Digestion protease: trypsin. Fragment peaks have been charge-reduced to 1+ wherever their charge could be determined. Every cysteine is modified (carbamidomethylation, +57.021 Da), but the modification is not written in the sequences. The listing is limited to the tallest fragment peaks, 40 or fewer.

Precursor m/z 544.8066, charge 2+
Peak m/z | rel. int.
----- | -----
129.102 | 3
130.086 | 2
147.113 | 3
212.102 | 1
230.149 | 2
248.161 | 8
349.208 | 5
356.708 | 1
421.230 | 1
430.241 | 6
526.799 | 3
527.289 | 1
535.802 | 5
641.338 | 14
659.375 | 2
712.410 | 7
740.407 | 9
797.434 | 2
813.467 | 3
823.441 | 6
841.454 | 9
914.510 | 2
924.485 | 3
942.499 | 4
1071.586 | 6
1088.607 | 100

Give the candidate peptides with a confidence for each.
RSSVPNVTTK
Confidence in the match: 0.99

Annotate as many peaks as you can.
1088.607 -> precursor; 641.338 -> b_6; 841.454 -> b_8; 740.407 -> b_7; 248.161 -> y_2; 712.410 -> a_7; 823.441 -> b_8-H2O; 430.241 -> b_4; 535.802 -> precursor-H2O++; 349.208 -> y_3; 942.499 -> b_9; 924.485 -> b_9-H2O; 147.113 -> y_1; 129.102 -> y_1-H2O; 914.510 -> a_9; 659.375 -> y_6; 230.149 -> y_2-H2O; 130.086 -> y_1-NH3; 421.230 -> b_8++

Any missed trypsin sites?
The number of missed sites is 1: after R1.

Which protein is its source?
Coronin (LOC113491793, A0A7E5V8Z5, Trichoplusia ni), residues 764 to 773.

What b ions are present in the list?
b4, b6, b7, b8 and b9.

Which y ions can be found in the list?
y1, y2, y3 and y6.